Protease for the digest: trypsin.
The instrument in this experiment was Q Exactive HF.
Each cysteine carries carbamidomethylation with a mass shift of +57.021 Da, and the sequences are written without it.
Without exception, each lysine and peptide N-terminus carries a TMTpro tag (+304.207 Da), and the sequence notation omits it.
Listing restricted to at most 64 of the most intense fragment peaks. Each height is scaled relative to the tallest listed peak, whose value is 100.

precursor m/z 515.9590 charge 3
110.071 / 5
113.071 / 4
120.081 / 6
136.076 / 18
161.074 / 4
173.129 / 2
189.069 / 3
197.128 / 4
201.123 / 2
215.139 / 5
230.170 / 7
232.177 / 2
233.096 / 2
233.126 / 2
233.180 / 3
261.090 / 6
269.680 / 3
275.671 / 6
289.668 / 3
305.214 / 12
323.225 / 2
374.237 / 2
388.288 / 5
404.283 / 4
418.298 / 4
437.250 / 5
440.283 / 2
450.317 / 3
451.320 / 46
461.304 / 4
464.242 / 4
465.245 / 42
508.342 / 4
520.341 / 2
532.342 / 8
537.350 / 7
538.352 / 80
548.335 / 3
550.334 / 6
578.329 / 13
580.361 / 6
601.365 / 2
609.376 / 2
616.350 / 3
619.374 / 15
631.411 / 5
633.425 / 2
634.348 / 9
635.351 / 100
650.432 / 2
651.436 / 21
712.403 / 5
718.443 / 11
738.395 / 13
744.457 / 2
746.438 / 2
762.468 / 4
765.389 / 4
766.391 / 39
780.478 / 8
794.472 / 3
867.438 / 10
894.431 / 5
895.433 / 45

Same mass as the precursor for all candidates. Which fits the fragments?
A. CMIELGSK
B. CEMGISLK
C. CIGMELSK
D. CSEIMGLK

Answer: C (CIGMELSK). Matched b and y fragment ions: 4 for A, 4 for B, 10 for C and 2 for D.

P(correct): 99%
Fragment assignments: 161.07 = int GM-CO; 173.13 = int LS-CO; 189.07 = int GM; 201.12 = int LS; 233.10 = int ME-CO; 261.09 = int ME; 269.68 = y2(2+); 305.21 = cleaved tag; 437.25 = a1; 451.32 = y1; 465.25 = b1; 520.34 = y2-H2O; 538.35 = y2; 550.33 = a2; 578.33 = b2; 633.43 = y3-H2O; 635.35 = b3; 651.44 = y3; 738.40 = a4; 762.47 = y4-H2O; 766.39 = b4; 780.48 = y4; 867.44 = a5; 895.43 = b5